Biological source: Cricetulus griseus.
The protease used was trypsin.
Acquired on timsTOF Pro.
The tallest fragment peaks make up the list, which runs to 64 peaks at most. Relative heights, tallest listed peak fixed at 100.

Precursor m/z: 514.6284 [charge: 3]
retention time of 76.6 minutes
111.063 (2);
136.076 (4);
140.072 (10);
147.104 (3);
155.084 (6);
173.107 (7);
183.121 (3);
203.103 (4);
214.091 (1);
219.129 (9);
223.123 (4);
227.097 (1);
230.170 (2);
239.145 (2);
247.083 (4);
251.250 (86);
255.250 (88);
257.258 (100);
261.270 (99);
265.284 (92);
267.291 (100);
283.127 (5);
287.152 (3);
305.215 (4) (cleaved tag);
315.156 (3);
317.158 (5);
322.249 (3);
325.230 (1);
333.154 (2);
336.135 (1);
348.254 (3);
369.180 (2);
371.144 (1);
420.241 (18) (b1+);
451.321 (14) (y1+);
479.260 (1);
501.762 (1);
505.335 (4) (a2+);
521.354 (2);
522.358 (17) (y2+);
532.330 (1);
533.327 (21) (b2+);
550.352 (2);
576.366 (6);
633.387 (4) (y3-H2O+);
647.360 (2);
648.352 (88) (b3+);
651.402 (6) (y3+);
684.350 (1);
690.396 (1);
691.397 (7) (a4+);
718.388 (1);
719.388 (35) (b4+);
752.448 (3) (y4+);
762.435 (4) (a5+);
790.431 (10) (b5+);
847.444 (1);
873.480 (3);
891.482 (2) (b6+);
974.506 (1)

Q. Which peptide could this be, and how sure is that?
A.
1) [TMTpro]-DIDAATEAK[TMTpro], near certain, 99%